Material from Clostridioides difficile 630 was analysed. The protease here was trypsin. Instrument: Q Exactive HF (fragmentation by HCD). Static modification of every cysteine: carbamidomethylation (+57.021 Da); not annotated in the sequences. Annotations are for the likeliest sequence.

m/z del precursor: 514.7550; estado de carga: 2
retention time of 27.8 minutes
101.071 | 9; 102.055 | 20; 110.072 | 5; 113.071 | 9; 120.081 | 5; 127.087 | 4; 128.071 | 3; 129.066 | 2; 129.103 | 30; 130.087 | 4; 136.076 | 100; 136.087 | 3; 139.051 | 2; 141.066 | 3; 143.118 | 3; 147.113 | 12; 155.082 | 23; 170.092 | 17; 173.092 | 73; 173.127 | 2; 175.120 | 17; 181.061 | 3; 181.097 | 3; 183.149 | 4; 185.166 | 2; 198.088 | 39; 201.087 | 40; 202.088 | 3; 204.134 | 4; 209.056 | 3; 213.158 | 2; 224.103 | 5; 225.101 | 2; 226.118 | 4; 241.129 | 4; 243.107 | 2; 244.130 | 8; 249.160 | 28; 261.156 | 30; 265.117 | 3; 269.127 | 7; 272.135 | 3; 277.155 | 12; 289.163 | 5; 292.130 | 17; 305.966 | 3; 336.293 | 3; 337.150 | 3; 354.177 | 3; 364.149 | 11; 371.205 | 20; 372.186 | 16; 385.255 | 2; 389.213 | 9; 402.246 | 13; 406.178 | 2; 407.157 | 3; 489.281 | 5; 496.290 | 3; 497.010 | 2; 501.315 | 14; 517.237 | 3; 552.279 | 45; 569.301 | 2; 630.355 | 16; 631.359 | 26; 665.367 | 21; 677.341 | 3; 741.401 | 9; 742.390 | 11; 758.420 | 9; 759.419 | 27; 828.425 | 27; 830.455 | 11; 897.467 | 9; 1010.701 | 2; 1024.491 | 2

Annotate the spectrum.
147.11 y(1) +K, 261.16 y(2) +N, 389.21 y(3) +Q, 552.28 y(4) +Y, 665.37 y(5) +L, 828.43 y(6) +Y, 201.09 b(2) +AE, 364.15 b(3) +Y, 129.10 y(1)-H2O, 130.09 y(1)-NH3, 244.13 y(2)-NH3, 371.21 y(3)-H2O, 372.19 y(3)-NH3, 173.09 a(2), 243.11 internal QN, 249.16 internal YL-CO, 277.16 internal YL, 292.13 internal YQ, 101.07 Q immonium, 102.06 E immonium, 136.08 Y immonium

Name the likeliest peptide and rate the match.
AEYLYQNK (prob. 0.99)

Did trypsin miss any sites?
No missed cleavages.

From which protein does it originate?
Lipoprotein (CD630_25380, Q182M5), residues 129 to 136.

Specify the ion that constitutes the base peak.
The m/z 136.076 peak is Y immonium, meaning the immonium ion of tyrosine.

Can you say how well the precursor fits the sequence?
Error -2.0 ppm vs. calculated m/z 514.7560.